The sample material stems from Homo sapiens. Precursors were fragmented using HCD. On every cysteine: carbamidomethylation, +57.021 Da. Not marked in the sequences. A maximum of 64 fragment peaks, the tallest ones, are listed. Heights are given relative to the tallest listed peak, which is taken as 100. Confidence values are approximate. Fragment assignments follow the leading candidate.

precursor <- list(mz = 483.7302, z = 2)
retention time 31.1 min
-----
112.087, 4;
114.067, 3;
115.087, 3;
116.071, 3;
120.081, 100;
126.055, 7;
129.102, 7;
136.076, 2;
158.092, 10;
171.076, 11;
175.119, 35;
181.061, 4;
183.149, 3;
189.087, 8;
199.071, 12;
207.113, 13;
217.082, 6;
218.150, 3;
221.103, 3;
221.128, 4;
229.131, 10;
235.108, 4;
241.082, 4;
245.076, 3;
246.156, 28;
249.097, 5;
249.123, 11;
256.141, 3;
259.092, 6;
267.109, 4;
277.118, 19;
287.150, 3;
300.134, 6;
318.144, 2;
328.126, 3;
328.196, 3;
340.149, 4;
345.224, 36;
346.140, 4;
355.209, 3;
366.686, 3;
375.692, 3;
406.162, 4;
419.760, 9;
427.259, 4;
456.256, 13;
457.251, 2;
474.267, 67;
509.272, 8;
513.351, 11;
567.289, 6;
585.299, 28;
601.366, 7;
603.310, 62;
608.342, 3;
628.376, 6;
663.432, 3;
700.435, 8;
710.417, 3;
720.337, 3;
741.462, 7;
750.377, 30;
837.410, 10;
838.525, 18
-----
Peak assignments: y1 +R (175.119), y2 +A (246.156), y3 +V (345.224), y4 +E (474.267), y5 +E (603.310), y6 +F (750.377), y6²⁺ (375.692), y7 +S (837.410), b2 +ES (217.082), y1-NH3 (158.092), y2-NH3 (229.131), y3-NH3 (328.196), y4-H2O (456.256), y5-H2O (585.299), y6-H2O²⁺ (366.686), b2-H2O (199.071), b3-H2O (346.140), a2 (189.087), int SF-CO (207.113), int SF (235.108), int EE-H2O (241.082), int FE-CO (249.123), int EE (259.092), int FE (277.118), int FEE (406.162), R-NH3 immonium (112.087), F immonium (120.081)
Interpretation: ESFEEVAR (99%)
Mods: none | Source protein: D-amino-acid oxidase (DAO, P14920) | Residues: 165-172 | Measured neutral mass: 965.446 Da